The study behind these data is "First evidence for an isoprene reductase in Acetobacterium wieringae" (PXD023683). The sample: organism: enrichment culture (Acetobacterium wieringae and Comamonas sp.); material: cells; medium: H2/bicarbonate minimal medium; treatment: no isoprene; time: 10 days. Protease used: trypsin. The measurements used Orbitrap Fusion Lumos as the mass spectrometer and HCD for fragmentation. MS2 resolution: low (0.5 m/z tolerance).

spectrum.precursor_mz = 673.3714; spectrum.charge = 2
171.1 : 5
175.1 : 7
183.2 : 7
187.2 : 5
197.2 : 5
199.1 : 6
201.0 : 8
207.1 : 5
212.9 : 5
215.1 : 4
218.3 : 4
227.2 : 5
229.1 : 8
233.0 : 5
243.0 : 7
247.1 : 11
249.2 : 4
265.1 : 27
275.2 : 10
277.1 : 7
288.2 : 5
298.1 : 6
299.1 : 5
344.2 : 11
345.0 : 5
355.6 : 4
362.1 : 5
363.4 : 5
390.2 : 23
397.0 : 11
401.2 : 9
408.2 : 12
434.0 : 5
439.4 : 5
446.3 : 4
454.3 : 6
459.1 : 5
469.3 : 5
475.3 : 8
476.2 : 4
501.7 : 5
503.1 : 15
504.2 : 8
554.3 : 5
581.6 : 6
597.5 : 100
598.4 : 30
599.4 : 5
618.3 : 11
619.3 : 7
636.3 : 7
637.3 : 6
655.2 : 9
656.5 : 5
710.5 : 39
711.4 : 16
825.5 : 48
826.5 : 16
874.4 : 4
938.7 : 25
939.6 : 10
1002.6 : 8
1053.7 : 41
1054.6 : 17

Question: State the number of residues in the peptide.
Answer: Residues: 11.

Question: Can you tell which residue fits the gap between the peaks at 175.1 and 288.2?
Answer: The residue mass of leucine or isoleucine (L/I) is 113.1, which matches the gap of 113.1.

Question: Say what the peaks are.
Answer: y5 at 597.5 | y7 at 825.5 | y9 at 1053.7 | y6 at 710.5 | y5 isotope at 598.4 | a2 at 265.1 | y8 at 938.7 | b3-18 at 390.2 | y9 isotope at 1054.6 | y6 isotope at 711.4 | y7 isotope at 826.5 | b4-18 at 503.1 | b3 at 408.2 | b5-18 at 618.3 | b2-18 at 275.2 | y8 isotope at 939.6 | y3 at 401.2 | y1 at 175.1 | b5 at 636.3 | y2 at 288.2

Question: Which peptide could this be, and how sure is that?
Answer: EYDLDIPVLIR - firm, 99%

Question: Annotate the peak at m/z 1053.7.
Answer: Peak at m/z 1053.7, assigned y9: the last 9 residues (DLDIPVLIR), charge 1+.

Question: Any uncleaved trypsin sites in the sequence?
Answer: None present.

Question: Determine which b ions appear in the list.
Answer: b3 and b5.